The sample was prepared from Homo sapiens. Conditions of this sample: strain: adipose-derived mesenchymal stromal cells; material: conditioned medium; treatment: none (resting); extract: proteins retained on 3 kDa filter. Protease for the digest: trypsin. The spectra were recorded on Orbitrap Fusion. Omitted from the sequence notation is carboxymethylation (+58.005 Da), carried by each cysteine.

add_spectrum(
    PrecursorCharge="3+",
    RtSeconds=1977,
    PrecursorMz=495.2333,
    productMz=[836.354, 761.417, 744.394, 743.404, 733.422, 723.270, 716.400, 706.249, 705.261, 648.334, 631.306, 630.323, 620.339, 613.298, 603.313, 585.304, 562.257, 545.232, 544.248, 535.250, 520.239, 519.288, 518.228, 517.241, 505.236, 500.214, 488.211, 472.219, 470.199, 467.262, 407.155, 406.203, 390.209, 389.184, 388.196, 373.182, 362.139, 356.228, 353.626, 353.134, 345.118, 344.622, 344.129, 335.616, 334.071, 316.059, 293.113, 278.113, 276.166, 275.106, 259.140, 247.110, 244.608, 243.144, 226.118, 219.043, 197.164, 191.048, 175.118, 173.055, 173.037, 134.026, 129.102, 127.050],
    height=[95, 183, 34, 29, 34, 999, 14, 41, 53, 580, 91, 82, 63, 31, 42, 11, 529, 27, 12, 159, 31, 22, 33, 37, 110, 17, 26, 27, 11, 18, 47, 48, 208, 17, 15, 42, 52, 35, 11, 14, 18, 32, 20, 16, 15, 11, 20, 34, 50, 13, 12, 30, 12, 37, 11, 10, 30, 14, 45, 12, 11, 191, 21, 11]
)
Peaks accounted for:
- 175.118: y1 +R
- 276.166: y2 +T
- 390.209: y3 +N
- 505.236: y4 +D
- 562.257: y5 +G
- 723.270: y6 +C
- 362.139: y6++
- 836.354: y7 +L
- 243.144: b2 +KN
- 406.203: b3 +Y
- 535.250: b4 +E
- 648.334: b5 +L
- 761.417: b6 +L
- 259.140: y2-NH3
- 373.182: y3-NH3
- 488.211: y4-NH3
- 244.608: y4-NH3++
- 544.248: y5-H2O
- 545.232: y5-NH3
- 705.261: y6-H2O
- 706.249: y6-NH3
- 353.134: y6-H2O++
- 353.626: y6-NH3++
- 226.118: b2-NH3
- 388.196: b3-H2O
- 389.184: b3-NH3
- 517.241: b4-H2O
- 518.228: b4-NH3
- 630.323: b5-H2O
- 631.306: b5-NH3
- 743.404: b6-H2O
- 744.394: b6-NH3
- 620.339: a5
- 733.422: a6
- 173.055: internal GD
- 191.048: internal CG-CO
- 219.043: internal CG
- 247.110: internal LC-CO
- 275.106: internal LC
- 278.113: internal NY
- 293.113: internal YE
- 334.071: internal CGD
- 407.155: internal NYE
- 520.239: internal NYEL
Shortlist:
1) KNYELLCGDNTR: 99%
Modified residues: only the fixed ones
Chemical formula: C61H98N18O23S
Theoretical neutral mass: 1482.6773 Da
Precursor mass error: +0.5 ppm
Bonds covered: 10 of 11
From protein: Serotransferrin (TF, Q29443)
Location: 244-255